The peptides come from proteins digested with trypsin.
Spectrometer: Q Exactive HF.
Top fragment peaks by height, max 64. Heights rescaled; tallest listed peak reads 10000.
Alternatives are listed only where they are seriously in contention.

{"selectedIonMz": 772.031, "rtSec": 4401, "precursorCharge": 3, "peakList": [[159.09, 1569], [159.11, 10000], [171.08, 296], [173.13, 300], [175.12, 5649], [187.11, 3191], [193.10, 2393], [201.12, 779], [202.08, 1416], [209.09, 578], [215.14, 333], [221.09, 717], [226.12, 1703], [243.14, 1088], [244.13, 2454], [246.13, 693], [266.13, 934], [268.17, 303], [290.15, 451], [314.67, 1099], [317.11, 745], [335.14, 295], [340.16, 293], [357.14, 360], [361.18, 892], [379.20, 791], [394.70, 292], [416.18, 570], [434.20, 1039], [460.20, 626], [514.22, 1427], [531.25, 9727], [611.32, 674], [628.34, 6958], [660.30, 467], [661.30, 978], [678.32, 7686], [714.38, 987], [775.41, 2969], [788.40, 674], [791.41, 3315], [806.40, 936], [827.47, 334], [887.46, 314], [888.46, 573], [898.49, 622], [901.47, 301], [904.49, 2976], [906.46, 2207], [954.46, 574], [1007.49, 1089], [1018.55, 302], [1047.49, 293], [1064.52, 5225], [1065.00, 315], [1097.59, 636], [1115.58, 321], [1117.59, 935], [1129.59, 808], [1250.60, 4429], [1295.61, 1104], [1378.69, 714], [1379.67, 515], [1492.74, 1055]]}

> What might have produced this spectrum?
SVGYNSDVNKWC[Carbamidomethyl]LIFPGSDR, 0.90

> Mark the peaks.
y1+ 175.12
y2+ 290.15
y4+ 434.20
y5+ 531.25
y5++ 266.13
y6+ 678.32
y7+ 791.41
y8+ 904.49
y11+ 1378.69
y12+ 1492.74
y16++ 954.46
b2+ 187.11
b3+ 244.13
y4-NH3++ 209.09
y5-NH3+ 514.22
y6-NH3+ 661.30
y8-NH3+ 887.46
b3-H2O+ 226.12
b10-NH3+ 1047.49
a2+ 159.11
internal GY-CO 193.10
internal NS 202.08
internal GY 221.09
internal NK 243.14
internal NSD 317.11
internal GYN 335.14
internal PGSD 357.14
internal NSDV 416.18
internal WC[Carbamidomethyl]L 460.20
imm. W 159.09
Further peaks fit a co-eluting peptide: KDLYANTVLSGGSTMFPGIADR, 3+, precursor 771.72. Ions: y3+ 361.18, y6+ 628.34, y7+ 775.41, b7+ 806.40, y13+ 1295.61